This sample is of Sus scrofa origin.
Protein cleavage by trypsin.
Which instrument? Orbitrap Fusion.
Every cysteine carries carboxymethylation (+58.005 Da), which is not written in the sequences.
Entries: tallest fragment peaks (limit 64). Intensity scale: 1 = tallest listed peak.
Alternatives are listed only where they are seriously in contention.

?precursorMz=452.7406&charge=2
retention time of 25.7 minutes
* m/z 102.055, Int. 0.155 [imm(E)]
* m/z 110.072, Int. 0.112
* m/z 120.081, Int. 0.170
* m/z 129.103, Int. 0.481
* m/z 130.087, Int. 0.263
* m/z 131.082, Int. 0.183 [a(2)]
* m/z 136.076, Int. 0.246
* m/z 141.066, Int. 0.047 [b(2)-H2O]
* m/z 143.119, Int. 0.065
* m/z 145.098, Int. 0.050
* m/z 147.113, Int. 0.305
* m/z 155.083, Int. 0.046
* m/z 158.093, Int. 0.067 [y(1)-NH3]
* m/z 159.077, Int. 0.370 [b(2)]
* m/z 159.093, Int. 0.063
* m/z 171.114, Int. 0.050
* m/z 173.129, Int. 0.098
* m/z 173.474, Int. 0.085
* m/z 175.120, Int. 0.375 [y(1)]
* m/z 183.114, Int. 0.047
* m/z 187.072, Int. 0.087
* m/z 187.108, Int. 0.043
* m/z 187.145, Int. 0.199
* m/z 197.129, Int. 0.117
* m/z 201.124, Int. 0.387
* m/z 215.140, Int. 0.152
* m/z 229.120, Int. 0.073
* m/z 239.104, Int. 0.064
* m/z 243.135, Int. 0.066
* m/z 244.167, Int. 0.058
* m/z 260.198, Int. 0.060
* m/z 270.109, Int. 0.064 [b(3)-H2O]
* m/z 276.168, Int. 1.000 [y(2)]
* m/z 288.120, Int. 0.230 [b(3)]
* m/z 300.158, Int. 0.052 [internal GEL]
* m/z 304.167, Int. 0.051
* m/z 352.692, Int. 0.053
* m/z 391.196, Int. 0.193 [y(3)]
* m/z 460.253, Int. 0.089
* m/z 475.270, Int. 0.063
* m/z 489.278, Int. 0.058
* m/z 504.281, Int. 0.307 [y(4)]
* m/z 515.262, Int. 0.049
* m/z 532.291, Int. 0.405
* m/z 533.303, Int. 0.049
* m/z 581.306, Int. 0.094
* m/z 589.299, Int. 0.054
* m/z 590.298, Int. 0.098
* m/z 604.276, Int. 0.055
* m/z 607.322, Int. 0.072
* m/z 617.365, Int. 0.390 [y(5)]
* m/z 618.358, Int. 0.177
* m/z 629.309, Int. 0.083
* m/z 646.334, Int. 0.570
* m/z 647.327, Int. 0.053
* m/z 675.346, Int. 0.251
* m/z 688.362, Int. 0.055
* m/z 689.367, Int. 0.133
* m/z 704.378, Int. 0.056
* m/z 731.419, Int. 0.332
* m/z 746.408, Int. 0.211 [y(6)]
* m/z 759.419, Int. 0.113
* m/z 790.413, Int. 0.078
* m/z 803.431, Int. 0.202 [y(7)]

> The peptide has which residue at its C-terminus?
R, that is, arginine.

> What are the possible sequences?
* TGELLDTR (prob. 99%)